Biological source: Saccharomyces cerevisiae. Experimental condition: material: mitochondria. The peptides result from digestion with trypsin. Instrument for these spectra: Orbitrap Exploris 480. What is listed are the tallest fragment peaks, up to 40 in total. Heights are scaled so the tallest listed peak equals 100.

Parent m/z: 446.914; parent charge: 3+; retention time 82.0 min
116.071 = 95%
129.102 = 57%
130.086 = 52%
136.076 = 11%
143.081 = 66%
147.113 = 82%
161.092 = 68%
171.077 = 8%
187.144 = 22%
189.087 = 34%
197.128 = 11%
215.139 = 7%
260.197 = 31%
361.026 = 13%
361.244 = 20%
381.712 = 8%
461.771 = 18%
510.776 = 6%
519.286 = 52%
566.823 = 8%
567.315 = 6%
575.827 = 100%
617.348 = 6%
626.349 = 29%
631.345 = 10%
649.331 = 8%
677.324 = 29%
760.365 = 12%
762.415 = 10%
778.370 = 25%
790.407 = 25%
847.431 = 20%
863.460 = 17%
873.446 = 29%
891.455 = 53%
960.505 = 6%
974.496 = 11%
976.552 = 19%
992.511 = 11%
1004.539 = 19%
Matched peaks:
m/z 147.113: y1
m/z 260.197: y2
m/z 361.244: y3
m/z 461.771: y7^2+
m/z 519.286: y8^2+
m/z 575.827: y9^2+
m/z 626.349: y10^2+
m/z 189.087: b2
m/z 129.102: y1-18
m/z 130.086: y1-17
m/z 510.776: y8-17^2+
m/z 566.823: y9-18^2+
m/z 567.315: y9-17^2+
m/z 617.348: y10-18^2+
m/z 171.077: b2-18
m/z 161.092: a2
m/z 187.144: int(TL-28)
m/z 197.128: int(TL-18)
m/z 215.139: int(TL)
m/z 136.076: imm. Y
Rank 1: STLDREYITLK, 0.99
Elemental formula: C59H99N15O20
Bonds covered: 7 of 10
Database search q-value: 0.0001
Order not fixed by the main ion series: R5-I8